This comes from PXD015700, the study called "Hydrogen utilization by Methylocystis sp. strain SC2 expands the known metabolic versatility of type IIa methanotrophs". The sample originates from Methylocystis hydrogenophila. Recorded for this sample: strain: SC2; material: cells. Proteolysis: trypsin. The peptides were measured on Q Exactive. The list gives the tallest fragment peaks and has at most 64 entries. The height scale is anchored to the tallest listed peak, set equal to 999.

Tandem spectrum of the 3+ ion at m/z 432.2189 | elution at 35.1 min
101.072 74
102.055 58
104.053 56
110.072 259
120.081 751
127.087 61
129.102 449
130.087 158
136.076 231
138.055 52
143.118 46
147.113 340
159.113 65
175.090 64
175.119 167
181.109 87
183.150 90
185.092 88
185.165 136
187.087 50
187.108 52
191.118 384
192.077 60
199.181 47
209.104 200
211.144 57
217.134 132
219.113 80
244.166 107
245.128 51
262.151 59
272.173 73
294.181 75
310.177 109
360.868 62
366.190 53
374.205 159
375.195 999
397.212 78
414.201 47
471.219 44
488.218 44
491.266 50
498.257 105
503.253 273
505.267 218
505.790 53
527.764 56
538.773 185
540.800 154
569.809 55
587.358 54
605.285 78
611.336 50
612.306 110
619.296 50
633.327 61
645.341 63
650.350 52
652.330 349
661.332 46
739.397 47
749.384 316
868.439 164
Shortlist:
* AFAHEQLTSYK, confident
Calculated monoisotopic mass: 1293.6354 Da
Precursor error: -0.4 ppm
Explained intensity: 45%
Bonds covered: 10 of 10
Annotated peaks:
101.072 74 immonium Q
102.055 58 immonium E
104.053 56 ?
110.072 259 immonium H
120.081 751 immonium F
127.087 61 ?
129.102 449 y1-18
130.087 158 y1-17
136.076 231 immonium Y
138.055 52 ?
143.118 46 ?
147.113 340 y1
159.113 65 ?
175.090 64 ?
175.119 167 ?
181.109 87 ?
183.150 90 ?
185.092 88 ?
185.165 136 ?
187.087 50 ?
187.108 52 ?
191.118 384 a2
192.077 60 ?
199.181 47 ?
209.104 200 ?
211.144 57 ?
217.134 132 ?
219.113 80 b2
244.166 107 ?
245.128 51 ?
262.151 59 a3
272.173 73 ?
294.181 75 ?
310.177 109 y2
360.868 62 ?
366.190 53 ?
374.205 159 ?
375.195 999 ?
397.212 78 y3
414.201 47 ?
471.219 44 ?
488.218 44 ?
491.266 50 ?
498.257 105 y4
503.253 273 y8^2
505.267 218 ?
505.790 53 ?
527.764 56 ?
538.773 185 y9^2
540.800 154 ?
569.809 55 ?
587.358 54 ?
605.285 78 ?
611.336 50 y5
612.306 110 y10^2
619.296 50 ?
633.327 61 ?
645.341 63 ?
650.350 52 ?
652.330 349 ?
661.332 46 ?
739.397 47 y6
749.384 316 ?
868.439 164 y7